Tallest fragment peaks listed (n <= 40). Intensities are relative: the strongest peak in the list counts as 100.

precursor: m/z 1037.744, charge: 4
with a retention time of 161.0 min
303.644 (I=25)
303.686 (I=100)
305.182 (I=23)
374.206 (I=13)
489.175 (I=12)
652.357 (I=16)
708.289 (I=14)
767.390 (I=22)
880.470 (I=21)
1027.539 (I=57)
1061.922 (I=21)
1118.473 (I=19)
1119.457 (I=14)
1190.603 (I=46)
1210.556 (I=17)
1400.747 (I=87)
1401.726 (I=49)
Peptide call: YDKHDTIGQDC[+57.0215]VAMC[+57.0215]VNDIIAAGAEPLYFLDYIATGK [0.90]
Modifications: carbamidomethylation on C11 and carbamidomethylation on C15
Matched intensity: 66%
Bond coverage: 10 of 36
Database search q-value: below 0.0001
Source protein: Phosphoribosylformylglycinamidine cyclo-ligase (purM, A0AAX1K1H5)
Taxon: Streptococcus mutans
Observed mass: 4146.947 Da
Order not shown by the fragments: Y1-D18, I20-A21, A22-E25, P26-L27, Y32-A34, T35-K37
What each peak is: 305.182 is y3, 374.206 is internal PLY, 489.175 is internal C[+57.0215]VND, 652.357 is y6, 708.289 is b18+++, 767.390 is y7, 880.470 is y8, 1027.539 is y9, 1061.922 is b18++, 1118.473 is b19++, 1190.603 is y10, 1210.556 is b21++, 1400.747 is y12

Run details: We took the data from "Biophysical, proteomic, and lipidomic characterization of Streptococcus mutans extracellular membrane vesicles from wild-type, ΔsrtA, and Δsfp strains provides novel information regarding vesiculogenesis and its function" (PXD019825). Sample from Streptococcus mutans serotype C. Recorded for this sample: material: cytoplasmic membrane; medium: Terleckyj defined medium; genotype: wild type. Digestion protease: trypsin. Spectra from Q Exactive HF.